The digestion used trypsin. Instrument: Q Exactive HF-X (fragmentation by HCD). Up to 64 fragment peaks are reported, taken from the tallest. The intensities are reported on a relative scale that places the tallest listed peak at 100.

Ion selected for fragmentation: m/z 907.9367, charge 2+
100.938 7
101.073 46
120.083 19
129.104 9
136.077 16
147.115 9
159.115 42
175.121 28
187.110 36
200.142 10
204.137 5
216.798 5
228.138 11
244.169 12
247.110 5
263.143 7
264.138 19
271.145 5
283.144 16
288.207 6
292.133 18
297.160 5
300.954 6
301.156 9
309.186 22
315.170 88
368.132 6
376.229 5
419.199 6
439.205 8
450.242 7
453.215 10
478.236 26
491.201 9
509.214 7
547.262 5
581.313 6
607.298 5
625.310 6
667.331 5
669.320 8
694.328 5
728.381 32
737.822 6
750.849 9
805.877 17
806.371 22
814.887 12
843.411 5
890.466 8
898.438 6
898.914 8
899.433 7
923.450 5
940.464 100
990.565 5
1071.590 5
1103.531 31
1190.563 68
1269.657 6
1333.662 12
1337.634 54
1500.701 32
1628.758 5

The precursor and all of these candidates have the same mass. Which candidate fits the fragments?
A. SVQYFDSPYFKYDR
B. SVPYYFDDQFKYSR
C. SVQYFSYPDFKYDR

SVQYFSYPDFKYDR, choice C.

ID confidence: 0.99
Peak labels:
- 101.073: imm(Q)
- 120.083: imm(F)
- 136.077: imm(Y)
- 159.115: a2
- 175.121: y1
- 187.110: b2
- 200.142: int(VQ-CO)
- 228.138: int(VQ)
- 264.138: int(QY-CO)
- 292.133: int(QY)
- 297.160: b3-H2O
- 315.170: b3
- 439.205: int(QYF)
- 450.242: a4
- 453.215: y3
- 478.236: b4
- 581.313: y4
- 607.298: b5-H2O
- 625.310: b5
- 669.320: y10²⁺
- 694.328: b6-H2O
- 728.381: y5
- 750.849: y11²⁺
- 805.877: y12-H2O²⁺
- 806.371: y12-NH3²⁺
- 814.887: y12²⁺
- 843.411: y6
- 940.464: y7
- 1103.531: y8
- 1190.563: y9
- 1337.634: y10
- 1500.701: y11
- 1628.758: y12